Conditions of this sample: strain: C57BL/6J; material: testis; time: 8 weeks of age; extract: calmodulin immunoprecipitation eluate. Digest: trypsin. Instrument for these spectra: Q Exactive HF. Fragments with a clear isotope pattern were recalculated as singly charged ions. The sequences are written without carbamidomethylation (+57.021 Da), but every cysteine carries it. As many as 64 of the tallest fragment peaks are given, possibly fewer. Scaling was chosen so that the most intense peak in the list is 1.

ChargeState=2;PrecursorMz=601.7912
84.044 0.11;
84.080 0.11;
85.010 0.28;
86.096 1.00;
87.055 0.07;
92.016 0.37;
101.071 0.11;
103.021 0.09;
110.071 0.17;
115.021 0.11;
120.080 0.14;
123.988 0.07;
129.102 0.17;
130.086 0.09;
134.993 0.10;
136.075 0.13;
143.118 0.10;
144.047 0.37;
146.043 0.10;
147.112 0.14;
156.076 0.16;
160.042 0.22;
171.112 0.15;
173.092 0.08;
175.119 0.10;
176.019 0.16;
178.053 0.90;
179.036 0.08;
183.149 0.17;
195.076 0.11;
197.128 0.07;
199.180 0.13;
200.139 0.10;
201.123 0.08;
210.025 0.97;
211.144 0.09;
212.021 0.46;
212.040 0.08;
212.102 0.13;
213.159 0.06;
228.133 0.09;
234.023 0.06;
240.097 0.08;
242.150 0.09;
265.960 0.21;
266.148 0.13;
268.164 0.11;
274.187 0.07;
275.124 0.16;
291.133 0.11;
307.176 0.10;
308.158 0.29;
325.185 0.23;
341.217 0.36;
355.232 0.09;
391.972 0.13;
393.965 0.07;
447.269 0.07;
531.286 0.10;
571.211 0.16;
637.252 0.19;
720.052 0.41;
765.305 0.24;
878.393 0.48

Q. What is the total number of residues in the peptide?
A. It contains 10 residues.

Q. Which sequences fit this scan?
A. {"NPILQCMGNR": "99%"}

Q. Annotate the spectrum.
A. {"175.119": "y1", "637.252": "y5", "765.305": "y6", "878.393": "y7", "212.102": "b2", "325.185": "b3", "195.076": "b2-NH3", "307.176": "b3-H2O", "308.158": "b3-NH3", "87.055": "a1", "355.232": "internal-ILQ", "84.044": "imm. Q-NH3", "86.096": "imm. L/I", "101.071": "imm. Q"}

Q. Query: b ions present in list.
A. b2 and b3.

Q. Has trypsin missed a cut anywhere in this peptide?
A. None were missed.

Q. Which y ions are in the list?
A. y1, y5, y6 and y7.